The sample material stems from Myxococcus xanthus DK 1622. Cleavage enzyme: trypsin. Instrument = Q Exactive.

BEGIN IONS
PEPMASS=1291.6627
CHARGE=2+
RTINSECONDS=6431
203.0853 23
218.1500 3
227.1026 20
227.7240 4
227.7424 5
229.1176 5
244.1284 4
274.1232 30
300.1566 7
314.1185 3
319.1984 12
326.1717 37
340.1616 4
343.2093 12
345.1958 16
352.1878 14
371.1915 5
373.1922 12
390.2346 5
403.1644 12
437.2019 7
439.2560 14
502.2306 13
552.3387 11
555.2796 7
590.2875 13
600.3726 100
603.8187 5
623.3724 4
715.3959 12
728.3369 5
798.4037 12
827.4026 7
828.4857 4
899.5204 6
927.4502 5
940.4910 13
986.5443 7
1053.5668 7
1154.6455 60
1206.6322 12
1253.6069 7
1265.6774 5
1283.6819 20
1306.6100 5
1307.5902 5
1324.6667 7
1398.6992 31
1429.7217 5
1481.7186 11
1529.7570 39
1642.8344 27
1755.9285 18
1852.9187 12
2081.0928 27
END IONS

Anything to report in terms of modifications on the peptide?
No modifications to list.

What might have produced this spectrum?
AMAVEPEVLLMDEPASALDPIATAK [0.99]

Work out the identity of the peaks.
203.0853: b2, 218.1500: y2, 227.1026: int. EP, 229.1176: int. VE, 244.1284: int. ATA, 274.1232: b3, 300.1566: int. AVE, 319.1984: y3, 326.1717: int. VEP, 345.1958: a4, 373.1922: b4, 390.2346: y4, 439.2560: int. PEVL, 502.2306: b5, 552.3387: int. PEVLL, 555.2796: int. PASALD, 600.3726: y6, 715.3959: y7, 728.3369: b7, 827.4026: b8, 828.4857: y8, 899.5204: y9, 940.4910: b9, 986.5443: y10, 1053.5668: b10, 1154.6455: y12, 1265.6774: y13-H2O, 1283.6819: y13, 1398.6992: y14, 1529.7570: y15, 1642.8344: y16, 1755.9285: y17, 2081.0928: y20